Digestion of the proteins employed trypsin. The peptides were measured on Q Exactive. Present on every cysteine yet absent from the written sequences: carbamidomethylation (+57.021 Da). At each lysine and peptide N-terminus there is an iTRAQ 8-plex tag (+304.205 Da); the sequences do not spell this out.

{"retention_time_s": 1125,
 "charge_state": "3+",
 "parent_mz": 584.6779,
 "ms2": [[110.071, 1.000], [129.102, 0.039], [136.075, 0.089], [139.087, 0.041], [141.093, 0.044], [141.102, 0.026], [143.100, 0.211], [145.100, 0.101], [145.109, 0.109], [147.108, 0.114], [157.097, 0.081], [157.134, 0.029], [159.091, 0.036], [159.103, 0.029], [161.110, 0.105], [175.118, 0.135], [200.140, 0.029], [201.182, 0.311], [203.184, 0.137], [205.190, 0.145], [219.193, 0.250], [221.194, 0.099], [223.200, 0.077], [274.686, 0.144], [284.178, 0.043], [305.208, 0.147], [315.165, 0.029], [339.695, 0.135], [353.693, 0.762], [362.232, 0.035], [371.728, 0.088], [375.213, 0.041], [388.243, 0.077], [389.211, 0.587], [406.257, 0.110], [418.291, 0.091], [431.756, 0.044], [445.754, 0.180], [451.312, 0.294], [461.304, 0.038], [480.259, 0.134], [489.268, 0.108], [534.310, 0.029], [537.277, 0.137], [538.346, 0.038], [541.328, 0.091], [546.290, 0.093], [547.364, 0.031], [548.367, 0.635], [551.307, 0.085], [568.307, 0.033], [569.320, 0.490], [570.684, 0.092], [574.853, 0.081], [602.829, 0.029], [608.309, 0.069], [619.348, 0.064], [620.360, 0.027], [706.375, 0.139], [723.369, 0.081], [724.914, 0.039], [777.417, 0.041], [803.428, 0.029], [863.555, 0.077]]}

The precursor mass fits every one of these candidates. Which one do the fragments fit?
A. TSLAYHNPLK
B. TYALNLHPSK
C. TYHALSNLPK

Answer: C
b and y ions matched to peaks: 4 for A, 4 for B and 13 for C.

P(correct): 0.99
What each peak is: {"451.31": "y1", "548.37": "y2", "274.69": "y2^2+", "406.26": "b1", "569.32": "b2", "706.38": "b3", "353.69": "b3^2+", "777.42": "b4", "389.21": "b4^2+", "445.75": "b5^2+", "489.27": "b6^2+", "546.29": "b7^2+", "602.83": "b8^2+", "551.31": "b2-H2O", "480.26": "b6-H2O^2+", "537.28": "b7-H2O^2+", "541.33": "a2", "315.17": "int. LSN", "110.07": "imm H", "136.08": "imm Y", "305.21": "cleaved tag"}